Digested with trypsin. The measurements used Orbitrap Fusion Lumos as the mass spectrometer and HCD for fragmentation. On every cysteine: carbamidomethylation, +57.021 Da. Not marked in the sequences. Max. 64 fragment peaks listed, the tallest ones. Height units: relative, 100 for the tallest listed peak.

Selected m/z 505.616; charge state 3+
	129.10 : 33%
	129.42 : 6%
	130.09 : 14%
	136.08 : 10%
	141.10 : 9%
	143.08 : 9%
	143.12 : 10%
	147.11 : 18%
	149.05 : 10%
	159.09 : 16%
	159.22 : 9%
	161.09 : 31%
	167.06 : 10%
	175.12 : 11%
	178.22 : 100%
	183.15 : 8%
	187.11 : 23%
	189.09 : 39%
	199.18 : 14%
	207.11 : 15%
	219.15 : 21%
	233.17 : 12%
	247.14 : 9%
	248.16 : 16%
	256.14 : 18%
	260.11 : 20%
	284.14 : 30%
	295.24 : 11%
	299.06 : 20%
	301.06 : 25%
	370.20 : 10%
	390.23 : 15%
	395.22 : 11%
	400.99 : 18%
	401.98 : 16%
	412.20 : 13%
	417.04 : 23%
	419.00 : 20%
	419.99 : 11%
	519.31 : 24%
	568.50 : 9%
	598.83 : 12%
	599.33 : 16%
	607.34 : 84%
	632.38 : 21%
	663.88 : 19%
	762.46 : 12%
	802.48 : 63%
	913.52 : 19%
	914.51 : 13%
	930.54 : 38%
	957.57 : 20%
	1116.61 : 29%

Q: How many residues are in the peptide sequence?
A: 13 residues in total.

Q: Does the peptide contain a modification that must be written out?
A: Yes, the following: a diglycine remnant of ubiquitin on K9.

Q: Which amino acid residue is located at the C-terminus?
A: K, that is, lysine.

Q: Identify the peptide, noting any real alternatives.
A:
1. TSLPWQGLK[GG]AATK [confident]

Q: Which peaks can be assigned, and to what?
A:
147.11	y1 +K
248.16	y2 +T
390.23	y4 +AA
632.38	y5 +K[GG]
802.48	y7 +GL
930.54	y8 +Q
1116.61	y9 +W
607.34	y10^2 +P
663.88	y11^2 +L
189.09	b2 +TS
598.83	b10^2
129.10	y1-H2O
130.09	y1-NH3
187.11	y4-NH3^2
161.09	a2
143.08	AA internal
256.14	PW-CO internal
284.14	PW internal
412.20	PWQ internal
159.09	Imm-W
599.33	b10^2 13C

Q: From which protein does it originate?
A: Casein kinase I isoform alpha (CSNK1A1, P48729), residues 217 to 229.

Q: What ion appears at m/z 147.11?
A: Ion: y1. m/z: 147.11. Corresponds to the last residue (K), charge 1+.

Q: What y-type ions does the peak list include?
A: y1, y2, y4, y5, y7, y8, y9, y10 and y11.

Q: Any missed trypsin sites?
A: Missed sites: 0.